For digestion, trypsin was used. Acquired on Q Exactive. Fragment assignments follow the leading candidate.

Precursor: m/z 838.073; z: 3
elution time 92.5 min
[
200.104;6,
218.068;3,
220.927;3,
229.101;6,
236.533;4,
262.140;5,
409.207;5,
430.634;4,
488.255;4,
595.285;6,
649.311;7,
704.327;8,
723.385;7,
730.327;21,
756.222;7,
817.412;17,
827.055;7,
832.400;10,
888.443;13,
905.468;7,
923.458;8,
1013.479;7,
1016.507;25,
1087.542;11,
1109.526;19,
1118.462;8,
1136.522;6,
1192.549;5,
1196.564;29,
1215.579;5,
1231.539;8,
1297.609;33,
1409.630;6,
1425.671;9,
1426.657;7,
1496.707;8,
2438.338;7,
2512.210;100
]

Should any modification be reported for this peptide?
No, none.

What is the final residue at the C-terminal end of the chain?
Lysine [K].

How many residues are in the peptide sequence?
Its length is 22 residues.

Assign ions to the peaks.
200.104 internal AQ, 262.140 y2, 409.207 y3, 488.255 b4, 595.285 y4, 649.311 y11^2, 704.327 b6, 723.385 y5, 817.412 b7, 832.400 precursor-17^3, 888.443 b8, 905.468 y7-18, 923.458 y7, 1016.507 b9, 1087.542 b10, 1109.526 y9, 1192.549 y21^2, 1196.564 y10, 1297.609 y11, 1425.671 y12, 1496.707 y13, 2512.210 precursor

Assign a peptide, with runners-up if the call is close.
KLMDDTIAQAQTSGEAEKWFDK (prob. 99%)

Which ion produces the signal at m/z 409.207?
m/z 409.207 = y3; the last 3 residues (FDK), charge 1+.